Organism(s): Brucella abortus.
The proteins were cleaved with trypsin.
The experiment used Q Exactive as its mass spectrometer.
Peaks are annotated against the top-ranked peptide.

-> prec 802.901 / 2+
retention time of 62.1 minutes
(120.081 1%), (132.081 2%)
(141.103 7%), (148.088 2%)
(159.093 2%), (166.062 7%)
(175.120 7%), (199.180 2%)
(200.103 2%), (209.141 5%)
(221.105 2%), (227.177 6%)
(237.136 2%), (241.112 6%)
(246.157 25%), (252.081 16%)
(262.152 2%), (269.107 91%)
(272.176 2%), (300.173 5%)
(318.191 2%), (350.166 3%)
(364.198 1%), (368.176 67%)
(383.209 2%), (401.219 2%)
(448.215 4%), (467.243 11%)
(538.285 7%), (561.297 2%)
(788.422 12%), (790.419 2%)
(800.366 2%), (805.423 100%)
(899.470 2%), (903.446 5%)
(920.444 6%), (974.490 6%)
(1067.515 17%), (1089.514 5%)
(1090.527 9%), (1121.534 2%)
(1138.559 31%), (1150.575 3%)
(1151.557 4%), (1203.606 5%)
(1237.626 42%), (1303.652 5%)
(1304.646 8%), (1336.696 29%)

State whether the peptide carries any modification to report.
Nope.

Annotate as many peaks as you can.
175.120	y(1)
246.157	y(2)
448.215	y(4)
561.297	y(5)
805.423	y(7)
920.444	y(8)
1067.515	y(9)
1138.559	y(10)
1237.626	y(11)
1336.696	y(12)
269.107	b(2)
368.176	b(3)
467.243	b(4)
538.285	b(5)
800.366	b(7)
1121.534	y(10)-17
350.166	b(3)-18
241.112	a(2)
209.141	internal-HV-28
237.136	internal-HV
120.081	imm. F

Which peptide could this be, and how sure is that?
MHVVAFDPFLSDAR, almost certain

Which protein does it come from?
D-3-phosphoglycerate dehydrogenase (serA-1, Q57BJ5), residues 167 to 180.